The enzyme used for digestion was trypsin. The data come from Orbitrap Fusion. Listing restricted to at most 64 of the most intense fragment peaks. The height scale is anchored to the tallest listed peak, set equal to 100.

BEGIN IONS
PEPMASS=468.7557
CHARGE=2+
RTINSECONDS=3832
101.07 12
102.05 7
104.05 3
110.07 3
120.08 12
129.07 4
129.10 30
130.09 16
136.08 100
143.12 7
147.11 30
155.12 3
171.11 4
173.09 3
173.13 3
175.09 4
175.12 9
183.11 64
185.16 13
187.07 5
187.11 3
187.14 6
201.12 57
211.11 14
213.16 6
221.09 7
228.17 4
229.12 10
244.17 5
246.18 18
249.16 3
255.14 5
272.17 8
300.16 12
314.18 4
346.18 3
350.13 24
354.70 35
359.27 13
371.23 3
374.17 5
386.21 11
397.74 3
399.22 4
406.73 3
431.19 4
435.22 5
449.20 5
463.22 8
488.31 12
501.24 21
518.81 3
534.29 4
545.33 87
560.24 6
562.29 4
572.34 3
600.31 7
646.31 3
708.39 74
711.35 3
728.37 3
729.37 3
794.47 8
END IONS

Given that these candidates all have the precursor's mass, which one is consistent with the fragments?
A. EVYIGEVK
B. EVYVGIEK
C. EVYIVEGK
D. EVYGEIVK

Chosen: D (EVYGEIVK). A count of matched b and y ions gives 7 for A, 5 for B, 5 for C and 9 for D.

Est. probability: 99%
Annotated peaks:
- a1, 102.05
- y1-H2O, 129.10
- y1-NH3, 130.09
- imm(Y), 136.08
- y1, 147.11
- int(IV-CO), 185.16
- int(GE), 187.07
- a2, 201.12
- b2-H2O, 211.11
- int(IV), 213.16
- int(YG), 221.09
- y2-H2O, 228.17
- b2, 229.12
- y2, 246.18
- int(GEI), 300.16
- int(YGE), 350.13
- y6^2, 354.70
- y3, 359.27
- b3-H2O, 374.17
- int(GEIV), 399.22
- b4-H2O, 431.19
- b4, 449.20
- int(YGEI), 463.22
- y4, 488.31
- y5, 545.33
- b5-H2O, 560.24
- y6, 708.39